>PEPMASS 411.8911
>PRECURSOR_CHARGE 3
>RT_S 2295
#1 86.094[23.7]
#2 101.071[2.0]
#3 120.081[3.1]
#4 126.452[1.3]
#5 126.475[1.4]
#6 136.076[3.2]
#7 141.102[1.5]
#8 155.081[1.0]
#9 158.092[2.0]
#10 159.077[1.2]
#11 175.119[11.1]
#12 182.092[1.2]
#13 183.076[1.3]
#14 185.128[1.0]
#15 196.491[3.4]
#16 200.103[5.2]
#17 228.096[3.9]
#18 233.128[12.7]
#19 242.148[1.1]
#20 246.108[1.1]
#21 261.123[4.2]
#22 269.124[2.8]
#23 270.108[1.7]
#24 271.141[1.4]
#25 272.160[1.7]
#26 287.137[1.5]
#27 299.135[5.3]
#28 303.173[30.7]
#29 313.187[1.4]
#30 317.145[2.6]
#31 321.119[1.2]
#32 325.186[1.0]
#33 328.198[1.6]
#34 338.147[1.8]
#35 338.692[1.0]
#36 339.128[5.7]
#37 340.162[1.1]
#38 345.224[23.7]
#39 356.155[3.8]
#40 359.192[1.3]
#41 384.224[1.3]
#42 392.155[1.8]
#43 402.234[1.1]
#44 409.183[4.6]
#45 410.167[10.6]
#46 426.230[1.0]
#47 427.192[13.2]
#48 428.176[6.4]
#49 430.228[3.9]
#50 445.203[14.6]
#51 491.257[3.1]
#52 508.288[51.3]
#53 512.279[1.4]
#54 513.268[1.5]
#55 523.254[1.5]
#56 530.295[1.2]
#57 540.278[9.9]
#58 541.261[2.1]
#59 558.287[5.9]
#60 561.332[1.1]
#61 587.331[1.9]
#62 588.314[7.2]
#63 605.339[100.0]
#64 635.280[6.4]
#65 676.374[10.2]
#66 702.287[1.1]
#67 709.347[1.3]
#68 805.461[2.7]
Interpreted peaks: 175.12 y1 +R | 345.22 y3 +GI | 508.29 y4 +Y | 605.34 y5 +P | 303.17 y5²⁺ | 676.37 y6 +A | 338.69 y6²⁺ | 200.10 b2 +QA | 287.14 b3 +S | 445.20 b5 +SA | 558.29 b6 +L | 158.09 y1-NH3 | 328.20 y3-NH3 | 491.26 y4-NH3 | 588.31 y5-NH3 | 182.09 b2-H2O | 183.08 b2-NH3 | 269.12 b3-H2O | 270.11 b3-NH3 | 356.16 b4-H2O | 427.19 b5-H2O | 428.18 b5-NH3 | 540.28 b6-H2O | 541.26 b6-NH3 | 709.35 b8-NH3 | 101.07 a1 | 530.30 a6 | 159.08 internal-AS | 185.13 internal-AL | 228.10 internal-ASS-H2O | 233.13 internal-PY-CO | 246.11 internal-ASS | 261.12 internal-PY | 272.16 internal-SAL | 317.15 internal-ASSA | 359.19 internal-SSAL | 86.09 L/I immonium | 136.08 Y immonium
Call: QASSALAPYGIR
Estimated probability: 99%
Close rivals: none close
Chemical formula: C54H88N16O17; Theoretical neutral mass: 1232.6513 Da; Intensity explained: 83%; Bond coverage: 8 of 11; Protein match: Uncharacterized protein (SMACR_09397, A0A8S8ZFY6); Position in protein: 220-231; Protein's organism: Sordaria macrospora

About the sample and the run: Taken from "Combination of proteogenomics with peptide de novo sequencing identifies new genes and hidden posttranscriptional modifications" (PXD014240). Organism of origin: Sordaria macrospora. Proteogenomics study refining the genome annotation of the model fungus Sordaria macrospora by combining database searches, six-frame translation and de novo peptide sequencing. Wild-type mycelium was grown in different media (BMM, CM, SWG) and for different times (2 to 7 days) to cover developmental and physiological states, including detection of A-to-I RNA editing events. Mycelium ground in liquid nitrogen, buffer extraction, ethanol precipitation, trypsin or GluC digestion; fractionated peptides on Ultimate 3000 nanoLC with Q Exactive HF, or unfractionated on Orbitrap Fusion Lumos for label-free quantification and PRM; PEAKS searches. Recorded for this sample: strain: R19027 (wild type); genotype: wild type; genome: PRJNA391581; material: mycelium; time: 7 days; medium: BMM liquid medium; method: trypsin digestion, pH 8. The proteins had been digested by trypsin.